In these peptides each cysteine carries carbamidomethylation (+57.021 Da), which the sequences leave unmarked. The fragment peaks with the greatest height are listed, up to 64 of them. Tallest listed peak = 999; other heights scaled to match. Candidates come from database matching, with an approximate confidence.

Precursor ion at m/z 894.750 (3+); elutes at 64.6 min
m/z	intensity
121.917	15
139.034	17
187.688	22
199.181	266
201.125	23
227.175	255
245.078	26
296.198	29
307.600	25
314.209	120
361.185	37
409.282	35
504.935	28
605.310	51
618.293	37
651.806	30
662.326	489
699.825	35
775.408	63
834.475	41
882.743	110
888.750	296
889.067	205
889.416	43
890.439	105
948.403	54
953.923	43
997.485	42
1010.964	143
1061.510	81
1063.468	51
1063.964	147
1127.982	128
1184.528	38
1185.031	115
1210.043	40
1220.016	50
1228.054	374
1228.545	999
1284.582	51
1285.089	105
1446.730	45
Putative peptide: ILSLEETESHGSYSSGNDIGPFGER picked at isotope +1 - 90%
Mods: none
Elemental formula: C114H173N31O44
Calculated monoisotopic mass: 2680.2253 Da
Backbone bonds with an ion: 14 of 24
From protein: BTB/POZ domain-containing protein KCTD3 (KCTD3, Q9Y597)
Residues: 470-494
Protein's organism: Homo sapiens
Observed mass: 2681.228 Da (M+1 peak)
Stretches of unproven order: E6-T7, E8-S12, G16-N17, P21-F22, G23-R25
Matched peaks:
| m/z | ion |
|---|---|
| 1228.545 | y23++ isotope |
| 662.326 | y6+ |
| 1228.054 | y23++ |
| 888.750 | precursor-NH3+++ |
| 199.181 | a2+ |
| 227.175 | b2+ |
| 1063.964 | y20++ isotope |
| 1127.982 | y21++ |
| 314.209 | b3+ |
| 1185.031 | y22++ isotope |
| 1285.089 | y24++ isotope |
| 890.439 | y8+ |
| 1061.510 | y10+ |
| 775.408 | y7+ |
| 948.403 | y18++ |
| 605.310 | y5+ |
| 1063.468 | y20++ |
| 1284.582 | y24++ |
| 953.923 | b18++ |
| 1184.528 | y22++ |
| 361.185 | y3+ |
| 618.293 | y12++ |
| 409.282 | b4-H2O+ |
| 699.825 | y13++ |
| 296.198 | b3-H2O+ |
| 201.125 | LS internal |

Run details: Sample: Homo sapiens. Digestion: trypsin. Peptide fragmentation: HCD.